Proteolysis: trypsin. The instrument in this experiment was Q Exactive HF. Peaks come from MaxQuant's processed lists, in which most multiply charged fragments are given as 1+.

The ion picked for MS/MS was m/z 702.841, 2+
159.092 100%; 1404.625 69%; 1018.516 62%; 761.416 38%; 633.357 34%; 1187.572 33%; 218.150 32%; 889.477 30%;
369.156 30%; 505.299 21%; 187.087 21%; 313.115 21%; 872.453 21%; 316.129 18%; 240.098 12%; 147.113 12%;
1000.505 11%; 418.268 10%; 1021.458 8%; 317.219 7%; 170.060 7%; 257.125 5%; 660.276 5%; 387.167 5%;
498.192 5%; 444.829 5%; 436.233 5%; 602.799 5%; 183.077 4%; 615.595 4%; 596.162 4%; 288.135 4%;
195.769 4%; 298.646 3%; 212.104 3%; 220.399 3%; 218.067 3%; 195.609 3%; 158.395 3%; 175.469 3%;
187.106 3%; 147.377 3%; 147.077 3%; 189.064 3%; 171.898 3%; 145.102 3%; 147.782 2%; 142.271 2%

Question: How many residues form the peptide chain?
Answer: 12 residues in total.

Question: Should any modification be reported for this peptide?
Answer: None to report.

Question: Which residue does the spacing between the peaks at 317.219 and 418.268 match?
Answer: Here the gap is 101.049, a match for threonine (T) with its residue mass of 101.048.

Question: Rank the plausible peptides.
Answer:
1. EAWEQQQSTVAK: confident

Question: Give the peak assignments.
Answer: 159.092 W immonium, 1018.516 y9, 761.416 y7, 633.357 y6, 1187.572 y10-17, 218.150 y2, 889.477 y8, 369.156 b3-18, 505.299 y5, 872.453 y8-17, 316.129 internal WE, 147.113 y1, 1000.505 y9-18, 418.268 y4, 317.219 y3, 257.125 internal QQ, 387.167 b3, 436.233 y8-18^2, 602.799 y10^2, 183.077 b2-18, 288.135 internal WE-28

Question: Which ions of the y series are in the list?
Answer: y1, y2, y3, y4, y5, y6, y7, y8, y9 and y10.

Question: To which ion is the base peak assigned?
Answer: Ion: W immonium. m/z: 159.092. Corresponds to the immonium ion of tryptophan.

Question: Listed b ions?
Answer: b3.